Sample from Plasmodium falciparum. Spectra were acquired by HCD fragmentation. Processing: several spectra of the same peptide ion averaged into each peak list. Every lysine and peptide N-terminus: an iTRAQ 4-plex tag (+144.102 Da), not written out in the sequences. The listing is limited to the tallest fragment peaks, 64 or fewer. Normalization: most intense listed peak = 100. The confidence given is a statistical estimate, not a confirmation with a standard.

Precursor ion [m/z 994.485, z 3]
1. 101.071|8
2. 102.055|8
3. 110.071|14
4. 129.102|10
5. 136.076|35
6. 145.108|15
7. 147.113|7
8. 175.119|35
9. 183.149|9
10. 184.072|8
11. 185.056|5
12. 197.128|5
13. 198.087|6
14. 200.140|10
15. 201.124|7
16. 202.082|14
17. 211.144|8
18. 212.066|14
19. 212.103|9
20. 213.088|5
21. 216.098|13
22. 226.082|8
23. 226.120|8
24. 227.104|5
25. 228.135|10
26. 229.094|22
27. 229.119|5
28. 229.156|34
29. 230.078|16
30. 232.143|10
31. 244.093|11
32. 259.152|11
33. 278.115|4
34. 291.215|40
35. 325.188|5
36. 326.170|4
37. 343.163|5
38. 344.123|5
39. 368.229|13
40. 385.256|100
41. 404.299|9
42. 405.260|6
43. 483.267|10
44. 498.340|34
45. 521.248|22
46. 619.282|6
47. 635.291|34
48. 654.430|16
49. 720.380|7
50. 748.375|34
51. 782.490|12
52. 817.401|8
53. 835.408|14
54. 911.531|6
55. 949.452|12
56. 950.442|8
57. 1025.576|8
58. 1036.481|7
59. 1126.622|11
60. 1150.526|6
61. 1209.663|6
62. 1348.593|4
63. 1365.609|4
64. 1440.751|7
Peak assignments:
  385.256 y3
  175.119 y1
  748.375 b5
  498.340 y4
  635.291 b4
  521.248 b3
  654.430 y6
  230.078 int(DN)
  145.108 tag ion
  835.408 b6
  202.082 int(SN)
  216.098 int(SQ)
  368.229 y3-NH3
  782.490 y7
  949.452 b7
  259.152 b1
  244.093 int(NE)
  1126.622 y10
  228.135 int(NL)
  200.140 int(NL-CO)
  183.149 int(IP-CO)
  1025.576 y9
  184.072 int(SN-H2O)
  211.144 int(IP)
  226.082 int(NE-H2O)
  817.401 b6-H2O
  102.055 immonium E
  950.442 b7 isotope
  101.071 immonium Q
  720.380 a5
  201.124 int(LS)
  1036.481 b8
  911.531 y8
  1209.663 y11-CH4SO
  1150.526 b9
  198.087 int(SQ-H2O)
  343.163 int(DNL)
  1365.609 b11
  1348.593 b11-NH3
Interpretation: NFDNLSNSNSQITEM(+15.99)TNEQGVIPLR
How sure: firm
Also possible: none
Modified residues: oxidation on M15
Molecular formula: C121[13C]3H201N36[15N]O46S
Intensity explained: 67%
Bond coverage: 17 of 24
Stretches of unproven order: F2-D3, S10-Q11, I12-M15, G20-V21, P23-L24